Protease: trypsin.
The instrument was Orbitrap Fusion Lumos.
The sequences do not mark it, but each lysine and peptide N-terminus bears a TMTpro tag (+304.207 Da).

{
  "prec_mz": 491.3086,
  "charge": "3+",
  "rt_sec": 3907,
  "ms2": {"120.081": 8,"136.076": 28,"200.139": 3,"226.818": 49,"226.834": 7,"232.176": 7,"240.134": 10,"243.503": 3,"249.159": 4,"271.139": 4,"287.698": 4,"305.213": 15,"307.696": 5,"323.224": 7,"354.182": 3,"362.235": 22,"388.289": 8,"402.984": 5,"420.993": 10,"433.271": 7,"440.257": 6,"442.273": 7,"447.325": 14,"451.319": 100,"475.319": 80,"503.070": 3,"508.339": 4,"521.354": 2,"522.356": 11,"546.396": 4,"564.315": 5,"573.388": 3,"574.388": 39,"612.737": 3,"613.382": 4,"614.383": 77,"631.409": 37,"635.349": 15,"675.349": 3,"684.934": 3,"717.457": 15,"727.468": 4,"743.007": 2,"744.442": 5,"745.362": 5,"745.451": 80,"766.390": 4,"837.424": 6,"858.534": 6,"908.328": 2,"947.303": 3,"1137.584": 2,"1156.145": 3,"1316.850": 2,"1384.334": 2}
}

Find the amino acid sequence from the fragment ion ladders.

The neutral mass of the precursor (m/z 491.3086, 3+) is 1470.904 Da.

Series: y; read from: C-terminus; start: water plus a proton (19.018):
y1 451.319: +432.301 = K(+304.21)
y2 614.383: +163.064 = Y
y3 727.468: +113.085 = L/I
The gap from the last y ion to the whole peptide (MH+) is 744.44, which corresponds to an unread stretch

Beginning at a proton (1.007), read the b ions from the N-terminus:
b1 362.235: +361.228 = G with the terminal +304.21
b2 475.319: +113.084 = L/I
b3 574.388: +99.069 = V
b4 631.409: +57.021 = G
b5 745.451: +114.042 = N
b6 858.534: +113.083 = L/I
Subtract the last b ion from the whole peptide (MH+, less water): 595.37 = a gap (could be K(+304.21) + Y, in either order)

GIVGNIYK matches; calculated mass 1470.906 Da. Caveat: nothing in these steps tells L from I.

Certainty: 99%
Identified fragments: 136.076 Imm-Y | 271.139 int. VGN | 305.213 tag ion | 307.696 y2^2 | 362.235 b1 | 447.325 a2 | 451.319 y1 | 475.319 b2 | 546.396 a3 | 574.388 b3 | 614.383 y2 | 631.409 b4 | 717.457 a5 | 727.468 y3 | 745.451 b5 | 858.534 b6